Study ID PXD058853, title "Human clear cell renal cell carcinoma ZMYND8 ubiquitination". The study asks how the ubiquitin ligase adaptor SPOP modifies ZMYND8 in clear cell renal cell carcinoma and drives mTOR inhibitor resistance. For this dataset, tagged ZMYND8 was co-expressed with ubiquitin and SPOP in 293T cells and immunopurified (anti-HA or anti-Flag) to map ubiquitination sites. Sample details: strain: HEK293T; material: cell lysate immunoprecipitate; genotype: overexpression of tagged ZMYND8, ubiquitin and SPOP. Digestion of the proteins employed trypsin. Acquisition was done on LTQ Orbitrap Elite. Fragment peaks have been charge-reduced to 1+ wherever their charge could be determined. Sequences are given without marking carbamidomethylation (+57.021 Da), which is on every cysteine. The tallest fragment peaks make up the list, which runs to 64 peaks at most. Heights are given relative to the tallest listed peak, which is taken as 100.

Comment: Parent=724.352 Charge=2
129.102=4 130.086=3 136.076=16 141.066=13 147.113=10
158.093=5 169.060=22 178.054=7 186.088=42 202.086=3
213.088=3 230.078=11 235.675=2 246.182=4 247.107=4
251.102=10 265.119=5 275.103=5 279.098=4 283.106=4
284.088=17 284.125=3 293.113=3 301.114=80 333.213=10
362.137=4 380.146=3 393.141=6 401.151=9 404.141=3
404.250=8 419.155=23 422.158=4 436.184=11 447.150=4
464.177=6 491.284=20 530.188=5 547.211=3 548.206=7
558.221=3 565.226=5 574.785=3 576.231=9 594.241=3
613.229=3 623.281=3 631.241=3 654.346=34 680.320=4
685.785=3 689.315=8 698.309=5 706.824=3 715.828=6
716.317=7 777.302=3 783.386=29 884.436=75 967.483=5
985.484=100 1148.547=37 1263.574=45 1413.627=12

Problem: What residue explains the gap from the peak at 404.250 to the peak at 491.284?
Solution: The peaks are 87.034 apart, matching serine (S) with residue mass 87.032.

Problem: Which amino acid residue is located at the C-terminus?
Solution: Lysine [K].

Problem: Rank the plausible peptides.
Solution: GNKYTTEYSASVK
Estimated confidence: high, 90%

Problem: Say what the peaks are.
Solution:
* 147.113 = y1
* 246.182 = y2
* 333.213 = y3
* 404.250 = y4
* 491.284 = y5
* 654.346 = y6
* 783.386 = y7
* 884.436 = y8
* 985.484 = y9
* 1148.547 = y10
* 129.102 = y1-H2O
* 130.086 = y1-NH3
* 247.107 = int(YT-H2O)
* 251.102 = int(YS)
* 265.119 = int(YT)
* 275.103 = int(EY-H2O)
* 293.113 = int(EY)
* 362.137 = int(EYS-H2O)
* 380.146 = int(EYS)
* 136.076 = imm(Y)

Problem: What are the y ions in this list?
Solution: y1, y2, y3, y4, y5, y6, y7, y8, y9 and y10.